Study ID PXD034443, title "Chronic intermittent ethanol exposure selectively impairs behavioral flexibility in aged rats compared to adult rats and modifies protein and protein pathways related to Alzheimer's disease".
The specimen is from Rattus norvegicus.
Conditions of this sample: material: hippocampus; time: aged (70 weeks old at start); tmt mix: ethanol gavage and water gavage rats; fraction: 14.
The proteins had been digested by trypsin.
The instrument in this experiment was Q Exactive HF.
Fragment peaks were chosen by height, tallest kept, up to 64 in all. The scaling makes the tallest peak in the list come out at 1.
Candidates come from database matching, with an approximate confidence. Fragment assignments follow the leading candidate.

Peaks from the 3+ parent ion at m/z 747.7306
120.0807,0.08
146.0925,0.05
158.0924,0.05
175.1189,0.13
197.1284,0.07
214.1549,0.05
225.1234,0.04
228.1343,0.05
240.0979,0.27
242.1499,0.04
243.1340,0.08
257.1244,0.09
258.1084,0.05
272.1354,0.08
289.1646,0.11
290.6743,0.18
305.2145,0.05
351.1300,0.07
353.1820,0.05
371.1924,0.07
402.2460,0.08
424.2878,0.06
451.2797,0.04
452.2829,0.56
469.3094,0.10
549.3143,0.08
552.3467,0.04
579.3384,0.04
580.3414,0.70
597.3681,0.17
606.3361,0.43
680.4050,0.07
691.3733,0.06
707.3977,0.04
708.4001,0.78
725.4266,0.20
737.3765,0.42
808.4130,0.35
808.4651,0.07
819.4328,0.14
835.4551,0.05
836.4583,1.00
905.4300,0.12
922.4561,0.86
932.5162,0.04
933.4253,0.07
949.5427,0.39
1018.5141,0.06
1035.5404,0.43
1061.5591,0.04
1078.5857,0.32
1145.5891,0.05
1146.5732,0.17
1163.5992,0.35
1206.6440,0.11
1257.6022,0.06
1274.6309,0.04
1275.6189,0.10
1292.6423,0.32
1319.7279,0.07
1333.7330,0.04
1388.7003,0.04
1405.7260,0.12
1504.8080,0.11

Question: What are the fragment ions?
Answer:
* 175.12 = y1
* 289.16 = y2
* 402.25 = y3
* 549.31 = y4
* 606.34 = y5
* 737.38 = y6
* 808.41 = y7
* 922.46 = y8
* 1035.54 = y9
* 1163.60 = y10
* 1292.64 = y11
* 1405.73 = y12
* 452.28 = b1
* 580.34 = b2
* 708.40 = b3
* 836.46 = b4
* 949.54 = b5
* 1078.59 = b6
* 1206.64 = b7
* 1319.73 = b8
* 1504.81 = b10
* 158.09 = y1-NH3
* 272.14 = y2-NH3
* 905.43 = y8-NH3
* 1018.51 = y9-NH3
* 1146.57 = y10-NH3
* 1274.63 = y11-H2O
* 1275.62 = y11-NH3
* 1388.70 = y12-NH3
* 691.37 = b3-NH3
* 819.43 = b4-NH3
* 932.52 = b5-NH3
* 1061.56 = b6-NH3
* 424.29 = a1
* 552.35 = a2
* 680.41 = a3
* 808.47 = a4
* 214.15 = internal QL-CO
* 225.12 = internal LE-H2O
* 228.13 = internal LN
* 240.10 = internal EQ-H2O
* 242.15 = internal QL
* 243.13 = internal LE
* 257.12 = internal QQ
* 258.11 = internal EQ
* 353.18 = internal QLE-H2O
* 371.19 = internal QLE
* 120.08 = Imm-F
* 305.21 = intact tag

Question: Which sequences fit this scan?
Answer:
#1 [TMTpro]-FQQQLEQLNAMGFLNR | almost certain